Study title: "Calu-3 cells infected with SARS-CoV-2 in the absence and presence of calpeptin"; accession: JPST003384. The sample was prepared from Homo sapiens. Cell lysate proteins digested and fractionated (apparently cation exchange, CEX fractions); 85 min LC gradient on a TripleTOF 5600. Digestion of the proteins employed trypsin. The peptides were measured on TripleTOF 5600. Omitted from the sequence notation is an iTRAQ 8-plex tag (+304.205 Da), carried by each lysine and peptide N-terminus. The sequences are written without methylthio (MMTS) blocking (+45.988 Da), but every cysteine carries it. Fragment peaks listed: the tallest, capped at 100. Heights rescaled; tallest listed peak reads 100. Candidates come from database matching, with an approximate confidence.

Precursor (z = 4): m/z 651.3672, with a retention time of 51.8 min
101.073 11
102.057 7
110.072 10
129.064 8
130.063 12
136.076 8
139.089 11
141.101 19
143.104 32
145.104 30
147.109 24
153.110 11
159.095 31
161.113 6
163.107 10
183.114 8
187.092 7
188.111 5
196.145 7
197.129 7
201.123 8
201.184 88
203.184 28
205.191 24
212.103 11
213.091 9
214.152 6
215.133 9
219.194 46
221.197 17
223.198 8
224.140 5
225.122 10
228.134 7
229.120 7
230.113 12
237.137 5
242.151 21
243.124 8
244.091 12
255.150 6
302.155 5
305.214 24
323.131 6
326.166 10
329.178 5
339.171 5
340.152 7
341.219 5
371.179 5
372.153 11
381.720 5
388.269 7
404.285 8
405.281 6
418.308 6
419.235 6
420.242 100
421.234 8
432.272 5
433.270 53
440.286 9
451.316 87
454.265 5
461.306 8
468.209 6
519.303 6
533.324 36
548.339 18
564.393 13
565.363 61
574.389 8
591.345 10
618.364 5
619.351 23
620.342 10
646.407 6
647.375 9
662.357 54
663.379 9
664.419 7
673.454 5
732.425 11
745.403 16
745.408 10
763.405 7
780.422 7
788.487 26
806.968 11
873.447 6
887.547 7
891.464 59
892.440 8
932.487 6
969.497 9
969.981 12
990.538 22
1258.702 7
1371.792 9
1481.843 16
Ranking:
#1 DLETQVIQLNEQVHSLK | 90%
PTMs: only the fixed ones
Calculated mass: 2601.4587 Da
Error: -7.3 ppm
Bonds covered: 12 of 16
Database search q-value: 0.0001
Protein: Microtubule-associated protein RP/EB family member 2 (MAPRE2, Q15555)
Neutral mass: 2601.440 Da
Order not shown by the fragments: I7-Q8, N10-Q12, H14-S15
Matched peaks: [(420.242, "b1"), (451.316, "y1"), (891.464, "b5"), (662.357, "b3"), (533.324, "b2"), (788.487, "y4"), (305.214, "whole tag"), (990.538, "b6"), (1481.843, "y10-H2O"), (745.403, "b4-H2O"), (564.393, "y2"), (372.153, "int NEQ"), (806.968, "y11++"), (110.072, "imm. H"), (1371.792, "y9"), (763.405, "b4"), (887.547, "y5"), (1258.702, "y8"), (873.447, "b5-H2O"), (341.219, "int QVI")]